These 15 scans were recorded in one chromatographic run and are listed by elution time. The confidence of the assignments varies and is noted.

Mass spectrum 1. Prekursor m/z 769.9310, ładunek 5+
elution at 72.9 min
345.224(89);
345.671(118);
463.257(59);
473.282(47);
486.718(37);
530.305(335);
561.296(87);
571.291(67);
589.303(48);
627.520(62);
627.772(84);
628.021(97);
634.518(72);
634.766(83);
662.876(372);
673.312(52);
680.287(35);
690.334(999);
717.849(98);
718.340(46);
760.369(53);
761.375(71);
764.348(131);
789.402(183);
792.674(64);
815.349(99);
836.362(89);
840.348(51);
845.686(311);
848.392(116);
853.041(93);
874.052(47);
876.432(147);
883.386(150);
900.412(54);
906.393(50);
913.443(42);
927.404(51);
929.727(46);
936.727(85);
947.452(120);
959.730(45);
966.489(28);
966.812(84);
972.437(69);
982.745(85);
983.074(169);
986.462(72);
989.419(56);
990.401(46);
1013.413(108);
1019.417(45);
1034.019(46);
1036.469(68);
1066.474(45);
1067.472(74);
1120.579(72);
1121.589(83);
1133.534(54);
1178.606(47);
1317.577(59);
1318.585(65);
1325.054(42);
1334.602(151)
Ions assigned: 345.224 (y3), 345.671 (y6^2+), 473.282 (y4), 530.305 (y5), 673.312 (y6-17), 690.334 (y6), 789.402 (y7), 845.686 (b21^3+), 876.432 (y8), 883.386 (b22^3+), 936.727 (b23^3+), 989.419 (b17-17^2+), 1036.469 (y9), 1066.474 (b18^2+)
Likeliest peptide: C[Carbamidomethyl]TKPC[Carbamidomethyl]SGEALLHENAYYHENC[Carbamidomethyl]LC[Carbamidomethyl]C[Carbamidomethyl]SVC[Carbamidomethyl]GQGLR selected as M+2
Posterior probability: 65%
Other candidates: C[Carbamidomethyl]TKPC[Carbamidomethyl]SGEALLHENAYYHEN[Deamidated]C[Carbamidomethyl]LC[Carbamidomethyl]C[Carbamidomethyl]SVC[Carbamidomethyl]GQGLR selected as M+1 (15%); C[Carbamidomethyl]TKPC[Carbamidomethyl]SGEALLHEN[Deamidated]AYYHENC[Carbamidomethyl]LC[Carbamidomethyl]C[Carbamidomethyl]SVC[Carbamidomethyl]GQGLR selected as M+1 (5%)

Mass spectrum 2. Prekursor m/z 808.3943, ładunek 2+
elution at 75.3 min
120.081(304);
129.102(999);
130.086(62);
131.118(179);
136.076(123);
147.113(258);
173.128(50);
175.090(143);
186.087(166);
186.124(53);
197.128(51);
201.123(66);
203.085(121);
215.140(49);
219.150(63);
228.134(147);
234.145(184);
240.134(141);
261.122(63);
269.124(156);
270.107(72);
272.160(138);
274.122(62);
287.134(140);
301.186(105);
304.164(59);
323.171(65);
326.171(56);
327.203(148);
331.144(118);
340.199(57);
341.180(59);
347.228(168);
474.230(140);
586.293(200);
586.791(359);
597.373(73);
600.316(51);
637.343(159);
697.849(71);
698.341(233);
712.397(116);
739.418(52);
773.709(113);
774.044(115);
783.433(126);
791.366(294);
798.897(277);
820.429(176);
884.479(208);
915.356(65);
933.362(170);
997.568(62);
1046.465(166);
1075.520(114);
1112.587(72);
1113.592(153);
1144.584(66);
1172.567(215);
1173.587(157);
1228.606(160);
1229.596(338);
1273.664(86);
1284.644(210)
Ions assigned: 129.102 (y1-18), 130.086 (y1-17), 147.113 (y1), 175.090 (a2), 203.085 (b2), 331.144 (b3), 347.228 (y3), 597.373 (y5), 697.849 (y13-18^2+), 698.341 (y13-17^2+), 712.397 (y6), 783.433 (y7), 798.897 (prec-18^2+), 884.479 (y8), 997.568 (y9), 1112.587 (y10), 1113.592 (y10 M+1), 1284.644 (y12)
Likeliest peptide: MAQGDDLTADLHSLK selected as M+1
Posterior probability: 99%
Mods: none
Chemical formula: C67H111N19O25S
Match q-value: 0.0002

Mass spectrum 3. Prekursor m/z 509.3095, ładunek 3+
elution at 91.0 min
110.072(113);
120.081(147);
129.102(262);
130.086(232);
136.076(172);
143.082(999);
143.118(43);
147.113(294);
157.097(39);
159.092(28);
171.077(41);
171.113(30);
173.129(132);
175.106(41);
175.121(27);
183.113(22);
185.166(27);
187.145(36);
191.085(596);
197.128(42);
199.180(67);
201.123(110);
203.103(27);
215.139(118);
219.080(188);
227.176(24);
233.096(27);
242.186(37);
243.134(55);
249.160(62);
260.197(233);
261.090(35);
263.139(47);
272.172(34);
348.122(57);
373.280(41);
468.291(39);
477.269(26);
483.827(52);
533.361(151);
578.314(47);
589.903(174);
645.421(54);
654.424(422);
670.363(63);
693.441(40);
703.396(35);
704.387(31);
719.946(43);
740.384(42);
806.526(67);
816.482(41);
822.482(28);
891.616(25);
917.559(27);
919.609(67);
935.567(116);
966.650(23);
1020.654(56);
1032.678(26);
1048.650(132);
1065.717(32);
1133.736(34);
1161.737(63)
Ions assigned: 129.102 (y1-18), 130.086 (y1-17), 147.113 (y1), 187.145 (y3^2+), 191.085 (a2), 199.180 (int(LL-28)), 215.139 (int(EI-28)), 219.080 (b2), 227.176 (int(LL)), 233.096 (int(ME-28)), 242.186 (y2-18), 243.134 (int(EI)), 260.197 (y2), 261.090 (int(ME)), 348.122 (b3), 373.280 (y3), 483.827 (y8^2+), 533.361 (y9^2+), 589.903 (y10^2+), 645.421 (y11-18^2+), 654.424 (y11^2+), 719.946 (y12^2+), 966.650 (y8), 1065.717 (y9)
Likeliest peptide: SMEIVNRPLLILK
Posterior probability: 99%
Mods: none
Chemical formula: C69H124N18O18S
Error: +0.3 ppm
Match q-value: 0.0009

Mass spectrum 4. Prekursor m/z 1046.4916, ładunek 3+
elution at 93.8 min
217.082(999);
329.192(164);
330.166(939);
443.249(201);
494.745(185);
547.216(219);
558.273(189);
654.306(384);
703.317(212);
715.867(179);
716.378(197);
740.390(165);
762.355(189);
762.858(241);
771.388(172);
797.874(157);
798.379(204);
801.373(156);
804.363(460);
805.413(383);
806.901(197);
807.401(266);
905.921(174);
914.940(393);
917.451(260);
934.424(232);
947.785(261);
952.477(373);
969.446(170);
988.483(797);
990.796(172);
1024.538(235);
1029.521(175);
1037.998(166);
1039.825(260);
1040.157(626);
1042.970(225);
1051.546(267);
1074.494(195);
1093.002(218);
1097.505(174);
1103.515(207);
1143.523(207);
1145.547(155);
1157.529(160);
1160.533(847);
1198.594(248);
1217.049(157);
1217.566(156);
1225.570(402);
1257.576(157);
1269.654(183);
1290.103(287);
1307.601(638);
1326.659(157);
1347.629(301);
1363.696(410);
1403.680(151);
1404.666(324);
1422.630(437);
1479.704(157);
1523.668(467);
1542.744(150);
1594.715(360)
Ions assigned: 217.082 (b2), 330.166 (b3), 443.249 (b4), 494.745 (y8^2+), 547.216 (y4), 558.273 (b5), 654.306 (y11^2+), 703.317 (y5), 762.355 (y13^2+), 762.858 (b14-17^2+), 771.388 (b14^2+), 797.874 (y14^2+), 798.379 (b15-17^2+), 804.363 (y6), 805.413 (b7-18), 806.901 (b15^2+), 807.401 (b15^2+ M+1), 905.921 (b17-18^2+), 914.940 (b17^2+), 917.451 (y7), 952.477 (b8), 969.446 (y18^2+), 988.483 (y8), 1039.825 (prec-18^3+), 1040.157 (prec-17^3+), 1042.970 (y19^2+), 1051.546 (b9), 1074.494 (b20^2+), 1103.515 (y9), 1143.523 (y10-17), 1160.533 (y10), 1198.594 (b10), 1217.049 (y22-17^2+), 1225.570 (y22^2+), 1269.654 (b11), 1307.601 (y11), 1326.659 (b12), 1403.680 (y25^2+), 1422.630 (y12), 1523.668 (y13), 1594.715 (y14)
Likeliest peptide: SEIIDKHEVFAGSQATDFGDALTRHDEF selected as M+2
Posterior probability: 99%
Mods: none
Chemical formula: C137H203N37O48
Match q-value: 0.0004

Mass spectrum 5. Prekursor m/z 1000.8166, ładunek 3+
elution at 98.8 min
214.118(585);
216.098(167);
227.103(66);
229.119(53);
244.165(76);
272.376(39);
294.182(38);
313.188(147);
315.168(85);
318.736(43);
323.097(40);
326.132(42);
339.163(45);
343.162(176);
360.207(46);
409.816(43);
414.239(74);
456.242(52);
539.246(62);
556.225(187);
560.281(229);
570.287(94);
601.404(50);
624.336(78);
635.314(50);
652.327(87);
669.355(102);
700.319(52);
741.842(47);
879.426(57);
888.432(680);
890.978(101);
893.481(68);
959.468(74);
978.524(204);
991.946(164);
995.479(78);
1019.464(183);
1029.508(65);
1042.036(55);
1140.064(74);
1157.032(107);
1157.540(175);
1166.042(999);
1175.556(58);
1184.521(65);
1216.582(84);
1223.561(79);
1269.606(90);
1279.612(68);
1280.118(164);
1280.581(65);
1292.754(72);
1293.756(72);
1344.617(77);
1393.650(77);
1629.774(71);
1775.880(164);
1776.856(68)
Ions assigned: 214.118 (b2), 227.103 (int(PE)), 229.119 (int(VE)), 294.182 (y2), 313.188 (b3), 343.162 (int(NVE)), 456.242 (int(VENL)), 539.246 (b5-17), 556.225 (int(PEDVD)), 560.281 (y4), 652.327 (b6-17), 669.355 (b6), 879.426 (y14-18^2+), 888.432 (y14^2+), 995.479 (y16^2+), 1157.032 (y19-18^2+), 1157.540 (y19-18^2+ M+1), 1166.042 (y19^2+), 1279.612 (y21^2+), 1280.118 (y21^2+ M+1), 1344.617 (b23-18^2+), 1393.650 (y23^2+)
Likeliest peptide: VNVENLPEDVDPALREEYLEDHEFK selected as M+1
Posterior probability: 90%
Mods: none
Chemical formula: C132H199N33O47
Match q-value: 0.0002

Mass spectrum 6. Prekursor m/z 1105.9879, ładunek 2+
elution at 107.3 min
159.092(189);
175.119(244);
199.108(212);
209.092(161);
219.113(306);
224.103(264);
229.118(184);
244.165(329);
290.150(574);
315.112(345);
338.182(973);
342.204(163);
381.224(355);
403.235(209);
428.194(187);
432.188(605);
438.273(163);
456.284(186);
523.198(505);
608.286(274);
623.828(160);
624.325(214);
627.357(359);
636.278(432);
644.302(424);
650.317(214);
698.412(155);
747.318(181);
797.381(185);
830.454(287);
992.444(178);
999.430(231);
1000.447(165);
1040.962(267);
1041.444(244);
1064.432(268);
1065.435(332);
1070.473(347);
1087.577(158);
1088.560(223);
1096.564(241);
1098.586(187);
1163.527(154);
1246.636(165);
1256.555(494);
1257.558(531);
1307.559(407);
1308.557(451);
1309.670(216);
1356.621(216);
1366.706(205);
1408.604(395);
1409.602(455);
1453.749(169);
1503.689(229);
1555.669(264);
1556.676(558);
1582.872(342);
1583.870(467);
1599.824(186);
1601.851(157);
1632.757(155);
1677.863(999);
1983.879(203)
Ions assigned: 159.092 (immonium W), 175.119 (y1), 432.188 (b5-18), 797.381 (y7), 999.430 (y9), 1070.473 (y10), 1256.555 (y11), 1257.558 (y11 M+1)
Likeliest peptide: SFGSAQ[Deamidated]EFVWASDSSEYGVR selected as M+1
Posterior probability: 70%
Other candidates: SFGSAQEFVWASDSSEYGVR selected as M+2 (5%)

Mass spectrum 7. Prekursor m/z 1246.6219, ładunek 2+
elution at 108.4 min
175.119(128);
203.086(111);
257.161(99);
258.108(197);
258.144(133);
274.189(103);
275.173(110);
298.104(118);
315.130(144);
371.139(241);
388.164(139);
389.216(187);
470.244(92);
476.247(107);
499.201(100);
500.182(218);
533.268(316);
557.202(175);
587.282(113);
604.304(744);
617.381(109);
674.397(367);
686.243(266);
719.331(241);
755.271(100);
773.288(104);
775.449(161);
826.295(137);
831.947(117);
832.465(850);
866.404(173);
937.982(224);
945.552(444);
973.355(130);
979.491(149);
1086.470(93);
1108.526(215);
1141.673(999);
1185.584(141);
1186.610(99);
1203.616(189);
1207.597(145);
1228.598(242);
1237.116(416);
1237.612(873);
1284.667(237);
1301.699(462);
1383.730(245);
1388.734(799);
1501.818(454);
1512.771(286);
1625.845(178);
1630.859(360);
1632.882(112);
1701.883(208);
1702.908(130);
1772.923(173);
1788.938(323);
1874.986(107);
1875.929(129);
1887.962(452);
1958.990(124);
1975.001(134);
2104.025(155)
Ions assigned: 203.086 (b2), 257.161 (y2-18), 258.144 (y2-17), 275.173 (y2), 389.216 (y3), 470.244 (b5-18), 476.247 (y4), 533.268 (y5), 587.282 (y6-17), 604.304 (y6), 719.331 (y7), 831.947 (y15^2+), 866.404 (y8), 937.982 (y17^2+), 979.491 (y9), 1108.526 (y10), 1185.584 (b11), 1207.597 (y11), 1237.116 (prec-18^2+), 1237.612 (prec-17^2+), 1284.667 (b12), 1383.730 (b13), 1512.771 (b14), 1625.845 (b15), 1772.923 (b16), 1874.986 (y17), 1887.962 (b17), 1958.990 (b18)
Likeliest peptide: AMITAEPDRTVVVELFDAGSNQK selected as M+1
Posterior probability: 90%
Mods: none
Chemical formula: C107H175N29O37S
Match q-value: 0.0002

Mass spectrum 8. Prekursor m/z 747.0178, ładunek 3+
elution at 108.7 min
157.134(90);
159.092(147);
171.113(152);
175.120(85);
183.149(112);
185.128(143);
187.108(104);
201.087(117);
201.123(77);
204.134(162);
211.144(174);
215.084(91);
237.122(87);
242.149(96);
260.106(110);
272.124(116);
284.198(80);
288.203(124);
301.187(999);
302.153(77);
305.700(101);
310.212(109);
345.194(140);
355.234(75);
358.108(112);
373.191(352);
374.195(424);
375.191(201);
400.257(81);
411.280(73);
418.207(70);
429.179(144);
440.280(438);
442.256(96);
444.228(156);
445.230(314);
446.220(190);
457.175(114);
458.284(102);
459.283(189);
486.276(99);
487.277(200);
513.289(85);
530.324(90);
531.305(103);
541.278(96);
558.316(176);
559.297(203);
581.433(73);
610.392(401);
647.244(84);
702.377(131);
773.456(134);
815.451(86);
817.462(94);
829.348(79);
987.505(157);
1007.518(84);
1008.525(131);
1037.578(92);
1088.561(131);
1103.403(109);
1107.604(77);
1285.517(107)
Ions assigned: 187.108 (y2-17), 204.134 (y2), 215.084 (a2), 272.124 (int(DVG)), 301.187 (y3), 305.700 (y6^2+), 310.212 (int(PLV)), 358.108 (b3), 400.257 (y4), 429.179 (a4), 457.175 (b4), 610.392 (y6), 773.456 (y7), 1285.517 (b12-18)
Likeliest peptide: C[Pyro-carbamidomethyl]VDVGDGKC[Carbamidomethyl]EVTYYPLVPGK
Posterior probability: 40%

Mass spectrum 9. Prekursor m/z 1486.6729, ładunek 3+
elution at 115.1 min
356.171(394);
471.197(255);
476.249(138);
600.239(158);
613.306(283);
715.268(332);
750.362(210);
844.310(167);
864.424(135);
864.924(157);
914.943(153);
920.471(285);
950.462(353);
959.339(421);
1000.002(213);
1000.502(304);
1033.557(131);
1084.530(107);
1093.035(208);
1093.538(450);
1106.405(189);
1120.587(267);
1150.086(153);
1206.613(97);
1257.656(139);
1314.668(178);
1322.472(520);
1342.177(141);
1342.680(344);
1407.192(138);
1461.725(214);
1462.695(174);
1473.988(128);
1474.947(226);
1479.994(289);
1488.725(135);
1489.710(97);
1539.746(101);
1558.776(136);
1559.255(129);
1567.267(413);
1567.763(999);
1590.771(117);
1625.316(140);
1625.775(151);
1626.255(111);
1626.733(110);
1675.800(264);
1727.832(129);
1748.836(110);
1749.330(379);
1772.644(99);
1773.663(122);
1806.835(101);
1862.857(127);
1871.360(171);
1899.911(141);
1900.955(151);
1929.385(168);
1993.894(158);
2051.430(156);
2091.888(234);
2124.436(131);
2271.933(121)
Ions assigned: 356.171 (b3), 471.197 (b4), 476.249 (y4), 600.239 (b5), 613.306 (y5), 715.268 (b6), 750.362 (y6), 844.310 (b7), 864.424 (y15^2+), 864.924 (y15^2+ M+1), 914.943 (y16^2+), 920.471 (y8), 950.462 (y17^2+), 959.339 (b8), 1000.002 (y18^2+), 1000.502 (y18^2+ M+1), 1033.557 (y9), 1084.530 (y19-17^2+), 1093.035 (y19^2+), 1093.538 (y19^2+ M+1), 1106.405 (b9), 1120.587 (y10), 1257.656 (y11), 1314.668 (y12), 1322.472 (b11), 1342.680 (y24^2+), 1407.192 (y25^2+), 1461.725 (y13), 1479.994 (prec-18^3+), 1488.725 (y26^2+), 1558.776 (y28-18^2+), 1559.255 (y28-17^2+), 1567.763 (y28^2+), 1590.771 (y14), 1675.800 (y30^2+), 1727.832 (y15), 1749.330 (y31^2+), 1772.644 (b15), 1806.835 (y32^2+), 1862.857 (y33-17^2+), 1871.360 (y33^2+), 1899.911 (y17), 2091.888 (b37^2+), 2124.436 (y37^2+), 2271.933 (b20)
Likeliest peptide: AHFDEDEDFTDGTYEGTN[Deamidated]LLWVATHEFGHSLGLHHSDVR selected as M+2
Posterior probability: 90%
Mods: deamidation on N18
Chemical formula: C197H275N53O67

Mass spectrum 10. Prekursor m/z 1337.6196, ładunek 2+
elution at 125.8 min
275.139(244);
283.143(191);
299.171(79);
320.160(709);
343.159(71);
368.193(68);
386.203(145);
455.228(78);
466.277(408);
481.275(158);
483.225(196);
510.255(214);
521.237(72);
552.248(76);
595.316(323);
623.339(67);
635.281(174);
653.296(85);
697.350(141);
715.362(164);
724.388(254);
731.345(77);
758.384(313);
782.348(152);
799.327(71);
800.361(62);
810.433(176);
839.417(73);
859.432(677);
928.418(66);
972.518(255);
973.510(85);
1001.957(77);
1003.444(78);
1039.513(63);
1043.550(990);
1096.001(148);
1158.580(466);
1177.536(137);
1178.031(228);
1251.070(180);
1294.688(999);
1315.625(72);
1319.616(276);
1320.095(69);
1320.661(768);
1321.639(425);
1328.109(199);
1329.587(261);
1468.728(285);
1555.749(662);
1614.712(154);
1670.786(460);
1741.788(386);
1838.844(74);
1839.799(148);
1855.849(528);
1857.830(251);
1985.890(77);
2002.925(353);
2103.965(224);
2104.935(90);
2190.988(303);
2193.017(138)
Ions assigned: 320.160 (b3), 455.228 (a4), 466.277 (y3), 483.225 (b4), 552.248 (b5-18), 595.316 (y4), 653.296 (b6-18), 758.384 (y5), 800.361 (b7-18), 859.432 (y6), 928.418 (y15^2+), 972.518 (y7), 1001.957 (y16^2+), 1003.444 (b9), 1043.550 (y8), 1096.001 (y18^2+), 1158.580 (y9), 1177.536 (y19^2+), 1178.031 (y19^2+ M+1), 1251.070 (y20^2+), 1321.639 (y10), 1328.109 (prec-18^2+), 1468.728 (y11), 1555.749 (y12), 1670.786 (y13), 1741.788 (y14), 1838.844 (y15-17), 1855.849 (y15), 1985.890 (y16-17), 2002.925 (y16), 2103.965 (y17), 2190.988 (y18)
Likeliest peptide: TAFYSTFNADSFYDALTYEYRK selected as M+1
Posterior probability: 99%
Mods: none
Chemical formula: C125H169N27O39
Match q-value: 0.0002

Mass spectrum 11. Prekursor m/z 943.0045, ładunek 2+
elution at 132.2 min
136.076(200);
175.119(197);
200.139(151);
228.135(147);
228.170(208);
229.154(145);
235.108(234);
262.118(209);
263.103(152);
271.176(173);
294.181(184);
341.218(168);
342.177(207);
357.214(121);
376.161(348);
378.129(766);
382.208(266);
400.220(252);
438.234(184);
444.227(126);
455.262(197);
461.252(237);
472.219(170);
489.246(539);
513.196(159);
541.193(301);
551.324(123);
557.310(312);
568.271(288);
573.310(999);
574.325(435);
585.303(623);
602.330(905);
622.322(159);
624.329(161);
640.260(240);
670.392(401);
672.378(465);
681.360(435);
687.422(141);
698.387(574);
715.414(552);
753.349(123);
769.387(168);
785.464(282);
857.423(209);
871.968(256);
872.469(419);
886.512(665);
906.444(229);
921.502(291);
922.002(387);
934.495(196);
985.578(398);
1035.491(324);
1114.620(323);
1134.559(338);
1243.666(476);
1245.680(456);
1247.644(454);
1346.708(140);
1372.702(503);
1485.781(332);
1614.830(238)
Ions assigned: 175.119 (y1), 271.176 (b2), 342.177 (int(NNL)), 382.208 (b3-18), 400.220 (b3), 573.310 (y5), 624.329 (b5-18), 672.378 (y6), 785.464 (y7), 871.968 (y15^2+), 872.469 (y15^2+ M+1), 886.512 (y8), 934.495 (prec-17^2+), 985.578 (y9), 1114.620 (y10), 1243.666 (y11), 1372.702 (y12), 1485.781 (y13), 1614.830 (y14)
Likeliest peptide: [Carbamyl]-VKELEEEVTLVGNNLR
Posterior probability: 85%
Mods: carbamylation on the N-terminus
Chemical formula: C80H137N23O29
Error: -0.4 ppm
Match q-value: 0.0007

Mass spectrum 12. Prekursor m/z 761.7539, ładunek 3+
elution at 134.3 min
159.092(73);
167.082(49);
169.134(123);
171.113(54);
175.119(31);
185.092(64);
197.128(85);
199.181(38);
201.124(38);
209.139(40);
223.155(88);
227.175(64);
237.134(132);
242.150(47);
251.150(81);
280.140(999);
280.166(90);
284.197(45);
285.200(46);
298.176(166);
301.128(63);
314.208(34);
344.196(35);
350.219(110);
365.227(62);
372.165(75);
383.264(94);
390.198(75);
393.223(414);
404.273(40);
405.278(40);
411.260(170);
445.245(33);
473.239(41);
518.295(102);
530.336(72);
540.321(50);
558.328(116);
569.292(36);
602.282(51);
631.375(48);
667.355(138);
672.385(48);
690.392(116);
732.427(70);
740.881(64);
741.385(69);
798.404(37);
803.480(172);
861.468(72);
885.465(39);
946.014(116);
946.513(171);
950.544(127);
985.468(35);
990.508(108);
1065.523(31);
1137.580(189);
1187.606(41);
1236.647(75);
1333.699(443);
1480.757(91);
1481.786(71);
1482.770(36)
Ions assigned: 167.082 (int(PS-18)), 169.134 (int(PV-28)), 185.092 (int(PS)), 197.128 (int(PV)), 199.181 (int(LL-28)), 201.124 (int(SL)), 223.155 (int(HI-28)), 227.175 (int(LL)), 251.150 (int(HI)), 280.140 (b2), 280.166 (int(IPS-18)), 298.176 (int(IPS)), 314.208 (int(SLL)), 344.196 (int(FPV)), 365.227 (a3), 390.198 (y3), 393.223 (b3), 411.260 (int(IPSL)), 473.239 (int(PVFE)), 518.295 (y4), 558.328 (int(PSLLF)), 569.292 (y9^2+), 602.282 (int(PVFEE)), 631.375 (y5), 667.355 (y11^2+), 672.385 (b6-18), 690.392 (b6), 732.427 (y6), 740.881 (y12^2+), 741.385 (y12^2+ M+1), 803.480 (b7), 861.468 (y7), 946.014 (y16^2+), 946.513 (y16^2+ M+1), 950.544 (b8), 990.508 (y8), 1137.580 (y9), 1236.647 (y10), 1333.699 (y11), 1480.757 (y12)
Likeliest peptide: [Carbamyl]-VHIPSLLFPVFEETIKNEK
Posterior probability: 90%
Mods: carbamylation on the N-terminus
Chemical formula: C107H167N25O30
Error: +3.9 ppm
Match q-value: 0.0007

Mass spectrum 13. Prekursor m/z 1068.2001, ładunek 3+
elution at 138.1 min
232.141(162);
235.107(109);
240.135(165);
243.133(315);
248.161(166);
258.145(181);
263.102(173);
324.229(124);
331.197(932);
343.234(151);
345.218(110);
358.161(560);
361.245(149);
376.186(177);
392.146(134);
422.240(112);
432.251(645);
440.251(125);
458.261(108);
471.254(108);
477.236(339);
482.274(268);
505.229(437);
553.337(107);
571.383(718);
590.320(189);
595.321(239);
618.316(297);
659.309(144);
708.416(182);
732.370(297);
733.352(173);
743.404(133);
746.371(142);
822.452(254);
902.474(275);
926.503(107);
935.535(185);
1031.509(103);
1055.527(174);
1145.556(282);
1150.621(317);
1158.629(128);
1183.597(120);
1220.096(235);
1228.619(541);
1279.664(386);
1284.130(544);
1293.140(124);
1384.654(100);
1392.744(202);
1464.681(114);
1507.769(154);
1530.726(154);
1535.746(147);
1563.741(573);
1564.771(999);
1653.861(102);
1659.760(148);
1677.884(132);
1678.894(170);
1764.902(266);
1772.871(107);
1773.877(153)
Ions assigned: 235.107 (int(DF-28)), 243.133 (b2), 263.102 (int(DF)), 331.197 (y3), 358.161 (b3), 376.186 (int(DFI)), 392.146 (int(EDF)), 432.251 (y4), 477.236 (a4), 505.229 (b4), 553.337 (int(PVLDK)), 590.320 (a5), 618.316 (b5), 732.370 (y6), 746.371 (b6), 902.474 (y8), 1031.509 (y9), 1145.556 (y10), 1220.096 (y21-17^2+), 1228.619 (y21^2+), 1284.130 (b22-17^2+), 1384.654 (y12-17), 1530.726 (y13), 1535.746 (y26-18^2+), 1653.861 (b14-18), 1659.760 (y14), 1772.871 (y15), 1773.877 (y15 M+1)
Likeliest peptide: LEDFIQPVLDKMLEEQQNEGINWTPSK selected as M+1
Posterior probability: 99%
Mods: none
Chemical formula: C142H221N35O47S
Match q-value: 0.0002

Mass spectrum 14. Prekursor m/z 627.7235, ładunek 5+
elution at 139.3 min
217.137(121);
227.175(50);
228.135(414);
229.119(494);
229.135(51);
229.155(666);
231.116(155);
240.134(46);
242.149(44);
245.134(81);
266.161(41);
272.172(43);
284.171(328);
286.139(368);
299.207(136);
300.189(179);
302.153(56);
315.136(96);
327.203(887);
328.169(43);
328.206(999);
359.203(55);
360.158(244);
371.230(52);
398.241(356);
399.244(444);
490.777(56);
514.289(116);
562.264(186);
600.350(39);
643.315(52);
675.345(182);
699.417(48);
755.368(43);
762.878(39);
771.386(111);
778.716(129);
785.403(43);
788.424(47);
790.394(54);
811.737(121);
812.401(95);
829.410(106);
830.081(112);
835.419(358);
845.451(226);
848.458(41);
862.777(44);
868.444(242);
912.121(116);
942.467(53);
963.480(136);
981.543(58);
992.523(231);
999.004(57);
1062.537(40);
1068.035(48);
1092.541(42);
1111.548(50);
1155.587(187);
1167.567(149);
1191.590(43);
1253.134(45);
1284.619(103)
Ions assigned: 242.149 (int(AVA)), 266.161 (y2-18), 284.171 (y2), 286.139 (b3), 302.153 (int(MVA)), 360.158 (int(DLM)), 562.264 (y4), 675.345 (y5), 762.878 (y12-17^2+), 771.386 (y12^2+), 778.716 (y19^3+), 788.424 (y6), 811.737 (y20^3+), 835.419 (y21^3+), 845.451 (y7), 868.444 (y22^3+), 912.121 (b24^3+), 942.467 (y15^2+), 992.523 (y8), 999.004 (y16^2+), 1062.537 (b19-17^2+), 1155.587 (y9), 1167.567 (y19^2+), 1284.619 (y10)
Likeliest peptide: GIDLMVAVAEHLNLDEKEYFGLLYDHK selected as M+2
Posterior probability: 99%
Mods: none
Chemical formula: C143H218N34O43S
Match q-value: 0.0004

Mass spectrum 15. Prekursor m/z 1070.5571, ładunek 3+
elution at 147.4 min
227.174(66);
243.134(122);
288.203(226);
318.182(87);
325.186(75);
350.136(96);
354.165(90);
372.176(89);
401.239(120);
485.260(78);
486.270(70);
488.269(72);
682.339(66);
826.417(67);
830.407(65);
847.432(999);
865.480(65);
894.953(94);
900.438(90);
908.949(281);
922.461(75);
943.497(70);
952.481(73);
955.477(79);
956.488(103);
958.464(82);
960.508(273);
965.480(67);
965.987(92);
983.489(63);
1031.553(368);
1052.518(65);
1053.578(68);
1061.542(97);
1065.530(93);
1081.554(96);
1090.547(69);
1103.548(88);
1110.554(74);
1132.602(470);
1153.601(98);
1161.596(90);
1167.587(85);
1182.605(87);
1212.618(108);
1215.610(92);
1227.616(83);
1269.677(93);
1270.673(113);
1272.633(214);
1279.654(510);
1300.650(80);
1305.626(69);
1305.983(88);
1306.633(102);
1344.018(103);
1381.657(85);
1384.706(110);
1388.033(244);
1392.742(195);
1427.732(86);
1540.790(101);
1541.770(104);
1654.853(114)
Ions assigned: 227.174 (int(LL)), 288.203 (y2), 318.182 (b3), 830.407 (y7-17), 847.432 (y7), 865.480 (b8), 900.438 (b15-17^2+), 908.949 (b15^2+), 943.497 (y8-17), 956.488 (b16-18^2+), 960.508 (y8), 965.480 (b16^2+), 965.987 (b16^2+ M+1), 1031.553 (y9), 1132.602 (y10), 1279.654 (y11), 1392.742 (y12)
Likeliest peptide: LGFLSPHIKEEYEC[Carbamidomethyl]LLFTALPFAEDLR selected as M+1
Posterior probability: 90%
Mods: carbamidomethylation on C14
Chemical formula: C150H226N34O42S
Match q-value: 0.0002

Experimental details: Biological source: Nematostella vectensis. Cleavage enzyme: trypsin. The mass spectrometer used was Q Exactive, with HCD as the fragmentation method.